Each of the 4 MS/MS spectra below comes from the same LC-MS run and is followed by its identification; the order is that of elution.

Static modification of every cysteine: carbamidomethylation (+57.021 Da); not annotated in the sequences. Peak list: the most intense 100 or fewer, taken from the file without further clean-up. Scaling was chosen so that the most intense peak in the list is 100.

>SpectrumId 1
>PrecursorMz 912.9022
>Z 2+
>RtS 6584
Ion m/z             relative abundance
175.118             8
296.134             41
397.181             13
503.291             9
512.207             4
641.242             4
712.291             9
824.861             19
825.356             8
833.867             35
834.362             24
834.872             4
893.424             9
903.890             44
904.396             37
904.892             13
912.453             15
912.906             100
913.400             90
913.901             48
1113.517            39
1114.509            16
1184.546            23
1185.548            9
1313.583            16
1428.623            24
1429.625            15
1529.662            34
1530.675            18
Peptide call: TGHTDEAGYCMVASAVR [0.99]
Elemental formula: C74H117N23O27S2
Calculated monoisotopic mass: 1823.7931 Da
Precursor error: -1.8 ppm
Measured neutral mass: 1823.790 Da
Fragment assignments: y1 = 175.118; b3 = 296.134; b4 = 397.181; y5 = 503.291; b5 = 512.207; b6 = 641.242; b7 = 712.291; y15-H2O 2+ = 824.861; y15-H2O 2+ 13C = 825.356; y15 2+ = 833.867; y15 2+ 13C = 834.362; y8 = 893.424; prec-H2O 2+ = 903.890; prec-H2O 2+ 13C = 904.396; prec-H2O 2+ 13C2 = 904.892; y10 = 1113.517; y11 = 1184.546; y11 13C = 1185.548; y12 = 1313.583; y13 = 1428.623; y13 13C = 1429.625; y14 = 1529.662; y14 13C = 1530.675

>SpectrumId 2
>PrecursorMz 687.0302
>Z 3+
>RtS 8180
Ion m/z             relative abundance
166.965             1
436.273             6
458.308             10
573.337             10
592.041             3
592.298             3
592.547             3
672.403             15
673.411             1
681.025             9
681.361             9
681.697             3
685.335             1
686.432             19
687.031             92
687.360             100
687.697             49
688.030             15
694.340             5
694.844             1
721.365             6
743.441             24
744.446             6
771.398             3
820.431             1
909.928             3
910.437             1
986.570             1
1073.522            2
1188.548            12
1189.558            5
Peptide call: EASRDVLGSSADKAVDLIGR [0.90]
Elemental formula: C85H147N27O32
Calculated monoisotopic mass: 2058.0705 Da
Precursor error: -0.9 ppm
Measured neutral mass: 2058.069 Da
Fragment assignments: y8 2+ = 436.273; y4 = 458.308; y5 = 573.337; y6 = 672.403; y6 13C = 673.411; prec-H2O 3+ = 681.025; prec-H2O 3+ 13C = 681.361; prec-H2O 3+ 13C2 = 681.697; b14-H2O 2+ = 685.335; prec 3+ = 687.031; prec 3+ 13C = 687.360; prec 3+ 13C2 = 687.697; prec 3+ 13C3 = 688.030; b14 2+ = 694.340; b14 2+ 13C = 694.844; y7 = 743.441; y7 13C = 744.446; b7 = 771.398; y9 = 986.570; b11 = 1073.522; b12 = 1188.548; b12 13C = 1189.558

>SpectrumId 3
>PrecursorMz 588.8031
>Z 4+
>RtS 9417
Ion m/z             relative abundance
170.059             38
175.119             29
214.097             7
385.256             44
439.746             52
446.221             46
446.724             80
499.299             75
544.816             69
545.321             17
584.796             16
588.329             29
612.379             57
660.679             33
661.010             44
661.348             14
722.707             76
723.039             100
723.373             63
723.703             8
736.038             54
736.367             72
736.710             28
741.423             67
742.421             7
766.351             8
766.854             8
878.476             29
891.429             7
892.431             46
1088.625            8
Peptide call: WWDRESEFKPLHEINPLR [0.99]
Elemental formula: C109H158N30O29
Calculated monoisotopic mass: 2351.1811 Da
Precursor error: +0.9 ppm
Measured neutral mass: 2351.183 Da
Fragment assignments: y1 = 175.119; y3 = 385.256; y7 2+ = 439.746; y4 = 499.299; y9 2+ = 544.816; y9 2+ 13C = 545.321; y5 = 612.379; y16 3+ = 660.679; y16 3+ 13C = 661.010; y16 3+ 13C2 = 661.348; y17 3+ = 722.707; y17 3+ 13C = 723.039; y17 3+ 13C2 = 723.373; y17 3+ 13C3 = 723.703; y6 = 741.423; y6 13C = 742.421; y7 = 878.476; y9 = 1088.625

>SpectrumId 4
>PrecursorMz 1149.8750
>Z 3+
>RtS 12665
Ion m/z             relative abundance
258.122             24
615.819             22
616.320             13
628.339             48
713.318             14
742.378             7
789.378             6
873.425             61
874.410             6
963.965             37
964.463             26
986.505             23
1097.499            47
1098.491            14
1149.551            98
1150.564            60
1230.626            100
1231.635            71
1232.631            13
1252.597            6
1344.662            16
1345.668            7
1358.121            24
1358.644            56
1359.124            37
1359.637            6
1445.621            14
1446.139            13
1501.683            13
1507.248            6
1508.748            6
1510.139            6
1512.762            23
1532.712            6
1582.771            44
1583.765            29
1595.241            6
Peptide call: AWTGTDTPDYKADVPPEAGMNPFIMNPEGVAR [0.90]
Elemental formula: C152H227N39O49S2
Calculated monoisotopic mass: 3446.5911 Da
Precursor error: +3.5 ppm
Measured neutral mass: 3446.603 Da
Fragment assignments: b2 = 258.122; y11 2+ = 615.819; y11 2+ 13C = 616.320; y6 = 628.339; y7 = 742.378; y8 = 873.425; y18 2+ = 963.965; y18 2+ 13C = 964.463; y9 = 986.505; y21-H2O 2+ = 1097.499; y11 = 1230.626; y11 13C = 1231.635; y11 13C2 = 1232.631; y12 = 1344.662; y12 13C = 1345.668; y25 2+ = 1358.121; y14 = 1532.712

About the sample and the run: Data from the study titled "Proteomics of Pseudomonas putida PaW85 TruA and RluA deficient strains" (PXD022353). Organism: Pseudomonas putida KT2440. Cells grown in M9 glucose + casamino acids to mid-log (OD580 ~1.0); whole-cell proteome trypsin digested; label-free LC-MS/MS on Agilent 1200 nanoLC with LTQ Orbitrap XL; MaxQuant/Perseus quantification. Recorded for this sample: strain: PaW85 (KT2440 isogenic); material: whole cells; genotype: wild type; medium: M9 glucose + casamino acids; time: mid-log phase. The digesting enzyme was trypsin. Data were collected on LTQ Orbitrap XL.